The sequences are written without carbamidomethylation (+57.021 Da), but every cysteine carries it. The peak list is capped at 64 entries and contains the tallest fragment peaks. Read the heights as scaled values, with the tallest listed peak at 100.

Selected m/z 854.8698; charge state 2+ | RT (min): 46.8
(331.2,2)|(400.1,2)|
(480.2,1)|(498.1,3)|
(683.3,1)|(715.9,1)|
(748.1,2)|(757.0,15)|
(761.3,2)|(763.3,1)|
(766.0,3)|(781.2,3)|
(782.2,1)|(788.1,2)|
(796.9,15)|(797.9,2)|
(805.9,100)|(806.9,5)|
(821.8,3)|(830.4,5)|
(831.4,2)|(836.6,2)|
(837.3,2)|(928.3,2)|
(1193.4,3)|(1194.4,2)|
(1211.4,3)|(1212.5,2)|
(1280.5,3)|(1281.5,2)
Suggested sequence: FLEQSRS(ph)PSVS(ph)PSK
Probability: 80%
Other contenders: none close
Explained peaks: [(805.9, "p-98^2"), (830.4, "b7-98"), (1193.4, "b10-18"), (1280.5, "b11-98"), (1211.4, "b10"), (498.1, "y4"), (1281.5, "b11-98 M+1"), (331.2, "y3"), (928.3, "b7"), (761.3, "b6"), (1212.5, "b10 M+1"), (400.1, "y4-98"), (831.4, "b7-98 M+1"), (683.3, "y7-98")]

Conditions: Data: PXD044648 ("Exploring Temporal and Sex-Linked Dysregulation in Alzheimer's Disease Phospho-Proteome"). Source organism: Mus musculus. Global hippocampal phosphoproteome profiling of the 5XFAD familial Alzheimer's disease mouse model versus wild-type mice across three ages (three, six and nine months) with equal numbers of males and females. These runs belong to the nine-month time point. Hippocampus lysed in 2% SDS with protease/phosphatase inhibitors, FASP digestion with LysC/trypsin, C18 desalting, TiO2 phosphopeptide enrichment; 300 ng injected, randomized; NanoAcquity UPLC with Orbitrap Elite LC-MS/MS. Sample details: material: hippocampus; time: 9 months of age; extract: TiO2-enriched phosphopeptides. For digestion, trypsin was used. Note that the data were acquired on LTQ Orbitrap Elite with CID fragmentation. Fragment masses are of low resolution, good to about 0.5 m/z.